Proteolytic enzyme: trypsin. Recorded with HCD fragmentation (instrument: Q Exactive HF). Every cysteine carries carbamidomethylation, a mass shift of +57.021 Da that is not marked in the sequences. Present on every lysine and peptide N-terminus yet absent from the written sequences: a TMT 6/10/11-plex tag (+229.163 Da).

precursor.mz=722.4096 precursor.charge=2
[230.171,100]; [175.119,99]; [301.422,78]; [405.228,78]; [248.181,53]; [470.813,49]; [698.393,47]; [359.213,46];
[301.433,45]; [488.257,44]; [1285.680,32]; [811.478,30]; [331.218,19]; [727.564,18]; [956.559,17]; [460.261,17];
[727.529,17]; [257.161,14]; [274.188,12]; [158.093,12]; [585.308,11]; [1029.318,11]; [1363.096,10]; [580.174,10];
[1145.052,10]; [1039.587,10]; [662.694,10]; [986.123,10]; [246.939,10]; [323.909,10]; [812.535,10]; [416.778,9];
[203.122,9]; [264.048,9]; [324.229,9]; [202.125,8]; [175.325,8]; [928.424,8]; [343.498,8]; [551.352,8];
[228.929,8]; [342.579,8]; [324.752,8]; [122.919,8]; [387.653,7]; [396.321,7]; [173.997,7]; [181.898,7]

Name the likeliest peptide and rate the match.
{"EEPLLLDMVR": "99%"}

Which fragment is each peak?
y1-NH3: 158.093
y1: 175.119
intact tag: 230.171
y2-NH3: 257.161
y2: 274.188
int PLL: 324.229
a1: 331.218
b1: 359.213
y3: 405.228
a2: 460.261
b2: 488.257
b3: 585.308
b4: 698.393
b5: 811.478
y8: 956.559
b7: 1039.587

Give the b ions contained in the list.
b1, b2, b3, b4, b5 and b7.

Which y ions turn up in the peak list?
y1, y2, y3 and y8.

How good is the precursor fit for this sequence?
The deviation from the calculated m/z of 722.4076 is +2.8 ppm.

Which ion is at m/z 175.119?
m/z 175.119 corresponds to y1, i.e. the last residue (R), charge 1+.